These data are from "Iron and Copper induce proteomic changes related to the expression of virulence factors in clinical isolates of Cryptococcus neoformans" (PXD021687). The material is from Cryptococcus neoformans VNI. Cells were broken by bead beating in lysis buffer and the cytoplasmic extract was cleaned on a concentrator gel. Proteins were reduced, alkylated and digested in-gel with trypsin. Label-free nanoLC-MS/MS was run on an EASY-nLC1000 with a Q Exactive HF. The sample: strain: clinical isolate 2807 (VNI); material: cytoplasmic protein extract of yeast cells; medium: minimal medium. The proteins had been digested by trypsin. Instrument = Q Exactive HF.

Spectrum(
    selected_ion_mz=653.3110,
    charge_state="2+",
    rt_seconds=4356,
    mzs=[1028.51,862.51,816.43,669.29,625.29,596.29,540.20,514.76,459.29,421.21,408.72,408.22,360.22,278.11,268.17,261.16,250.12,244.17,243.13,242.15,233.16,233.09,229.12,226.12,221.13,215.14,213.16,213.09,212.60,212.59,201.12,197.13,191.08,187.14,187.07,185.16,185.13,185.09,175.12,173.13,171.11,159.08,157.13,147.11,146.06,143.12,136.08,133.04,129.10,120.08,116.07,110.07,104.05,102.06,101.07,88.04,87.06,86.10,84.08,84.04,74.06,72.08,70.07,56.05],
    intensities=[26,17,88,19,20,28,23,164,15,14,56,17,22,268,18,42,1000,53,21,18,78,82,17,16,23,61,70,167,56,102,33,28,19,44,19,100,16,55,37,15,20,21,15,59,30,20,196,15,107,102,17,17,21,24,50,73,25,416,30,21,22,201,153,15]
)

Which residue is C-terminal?
It is lysine (K).

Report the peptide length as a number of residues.
A total of 11 residues.

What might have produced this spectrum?
NYPDPMEVVNK
Confidence in the match: 0.99

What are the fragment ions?
mz,ion
147.11,y1 +K
261.16,y2 +N
360.22,y3 +V
459.29,y4 +V
816.43,y7 +PME
408.72,y7^2
1028.51,y9 +PD
514.76,y9^2
596.29,y10^2 +Y
278.11,b2 +NY
129.10,y1-H2O
87.06,a1
250.12,a2
185.09,internal PD-CO
201.12,internal EV-CO
213.09,internal PD
229.12,internal EV
669.29,internal PDPMEV
70.07,imm P
72.08,imm V
84.04,imm E-H2O
84.08,imm K-NH3
88.04,imm D
102.06,imm E
104.05,imm M
136.08,imm Y

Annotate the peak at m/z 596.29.
m/z 596.29 is assigned as y10^2, that is, the last 10 residues (YPDPMEVVNK), charge 2+.

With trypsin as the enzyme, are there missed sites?
None were missed.

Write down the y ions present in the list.
y1, y2, y3, y4, y7, y9 and y10.

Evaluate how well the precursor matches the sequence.
Theory gives m/z 653.3108; the error is then +0.3 ppm.